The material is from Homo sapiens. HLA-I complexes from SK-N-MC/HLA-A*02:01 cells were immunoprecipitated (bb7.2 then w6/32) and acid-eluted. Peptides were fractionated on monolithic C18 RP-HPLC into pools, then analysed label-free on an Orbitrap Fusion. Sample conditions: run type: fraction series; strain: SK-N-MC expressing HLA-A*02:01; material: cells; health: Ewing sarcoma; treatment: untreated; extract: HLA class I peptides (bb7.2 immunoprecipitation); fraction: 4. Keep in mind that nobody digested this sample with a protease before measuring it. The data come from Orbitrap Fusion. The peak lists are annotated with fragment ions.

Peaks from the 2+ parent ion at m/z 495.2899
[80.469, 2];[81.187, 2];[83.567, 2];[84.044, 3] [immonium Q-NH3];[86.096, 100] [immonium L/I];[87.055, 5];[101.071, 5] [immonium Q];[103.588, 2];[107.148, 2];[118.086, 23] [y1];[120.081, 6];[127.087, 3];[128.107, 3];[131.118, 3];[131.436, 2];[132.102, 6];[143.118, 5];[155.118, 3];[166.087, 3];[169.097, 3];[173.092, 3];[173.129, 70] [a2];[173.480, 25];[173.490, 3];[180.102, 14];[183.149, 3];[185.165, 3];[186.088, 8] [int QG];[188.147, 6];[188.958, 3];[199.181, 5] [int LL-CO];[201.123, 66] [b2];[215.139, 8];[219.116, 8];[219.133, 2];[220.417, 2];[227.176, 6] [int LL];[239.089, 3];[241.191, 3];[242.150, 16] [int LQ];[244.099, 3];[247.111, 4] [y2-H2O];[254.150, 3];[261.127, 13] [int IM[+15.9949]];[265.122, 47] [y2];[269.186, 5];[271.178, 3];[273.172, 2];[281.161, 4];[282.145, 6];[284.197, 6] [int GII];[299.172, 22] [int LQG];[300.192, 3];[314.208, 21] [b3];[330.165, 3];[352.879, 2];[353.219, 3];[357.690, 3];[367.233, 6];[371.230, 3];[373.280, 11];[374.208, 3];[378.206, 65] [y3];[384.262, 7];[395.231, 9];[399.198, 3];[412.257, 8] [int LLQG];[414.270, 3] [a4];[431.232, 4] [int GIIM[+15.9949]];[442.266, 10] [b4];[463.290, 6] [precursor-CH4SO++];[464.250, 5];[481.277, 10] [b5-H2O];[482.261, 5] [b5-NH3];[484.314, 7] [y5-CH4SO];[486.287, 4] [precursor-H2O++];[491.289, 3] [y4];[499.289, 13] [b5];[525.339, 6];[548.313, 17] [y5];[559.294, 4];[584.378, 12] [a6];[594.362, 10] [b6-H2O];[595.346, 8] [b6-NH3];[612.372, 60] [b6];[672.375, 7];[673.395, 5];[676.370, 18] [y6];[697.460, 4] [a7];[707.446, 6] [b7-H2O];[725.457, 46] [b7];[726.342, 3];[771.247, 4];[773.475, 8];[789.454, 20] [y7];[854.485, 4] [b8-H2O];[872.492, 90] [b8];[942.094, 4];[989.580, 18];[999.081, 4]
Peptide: SLLQGIIM[+15.9949]V (prob. 0.99)
Formula: C44H80N10O13S; Theoretical neutral mass: 988.5627 Da; Error: +2.6 ppm; Bonds covered: 7 of 8; From protein: Solute carrier family 41 member 2 (SLC41A2, Q96JW4); Residues whose order the peaks leave open: S1-L2